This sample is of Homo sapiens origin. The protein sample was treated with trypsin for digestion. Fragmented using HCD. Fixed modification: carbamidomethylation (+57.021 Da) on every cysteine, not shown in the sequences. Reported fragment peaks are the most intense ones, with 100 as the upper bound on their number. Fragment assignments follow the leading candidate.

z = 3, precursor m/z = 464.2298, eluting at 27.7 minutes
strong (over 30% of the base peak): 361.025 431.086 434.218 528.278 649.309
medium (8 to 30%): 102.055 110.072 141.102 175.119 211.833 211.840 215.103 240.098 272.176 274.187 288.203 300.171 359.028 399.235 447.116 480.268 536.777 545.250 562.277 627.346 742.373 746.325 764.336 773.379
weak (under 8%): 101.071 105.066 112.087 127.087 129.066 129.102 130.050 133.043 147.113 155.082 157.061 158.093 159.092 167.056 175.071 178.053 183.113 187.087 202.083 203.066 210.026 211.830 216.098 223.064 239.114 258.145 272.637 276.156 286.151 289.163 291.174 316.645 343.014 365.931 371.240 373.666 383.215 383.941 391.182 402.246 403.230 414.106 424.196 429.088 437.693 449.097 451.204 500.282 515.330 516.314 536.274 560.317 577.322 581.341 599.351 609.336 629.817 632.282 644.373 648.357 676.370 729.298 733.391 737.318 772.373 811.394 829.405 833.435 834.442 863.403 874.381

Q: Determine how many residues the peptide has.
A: Peptide length = 11 residues.

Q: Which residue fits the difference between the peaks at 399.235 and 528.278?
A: They sit 129.043 apart, and that matches glutamate (E) (residue mass 129.043).

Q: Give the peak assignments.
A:
175.119	y1+ +R
274.187	y2+ +V
434.218	y3+ +C
562.277	y4+ +Q
649.309	y5+ +S
764.336	y6+ +D
863.403	y7+ +V
286.151	b2+ +RE
399.235	b3+ +L
528.278	b4+ +E
627.346	b5+ +V
742.373	b6+ +D
829.405	b7+ +S
158.093	y1-NH3+
545.250	y4-NH3+
632.282	y5-NH3+
316.645	y5-NH3++
746.325	y6-H2O+
373.666	y6-H2O++
609.336	b5-H2O+
811.394	b7-H2O+
371.240	a3+
500.282	a4+
599.351	a5+
175.071	int. DS-CO
203.066	int. DS
215.103	int. VD
216.098	int. SQ
101.071	Q immonium
102.055	E immonium
112.087	R-NH3 immonium
133.043	C(cam) immonium

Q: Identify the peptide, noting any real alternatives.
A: RELEVDSQCVR
Confidence: 99%
Competing matches: -

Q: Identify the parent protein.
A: Lysine-specific demethylase 9 (RSBN1, Q5VWQ0), residues 728 to 738.

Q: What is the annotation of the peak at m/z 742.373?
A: Identity of m/z 742.373: b6+ - the first 6 residues (RELEVD), charge 1+.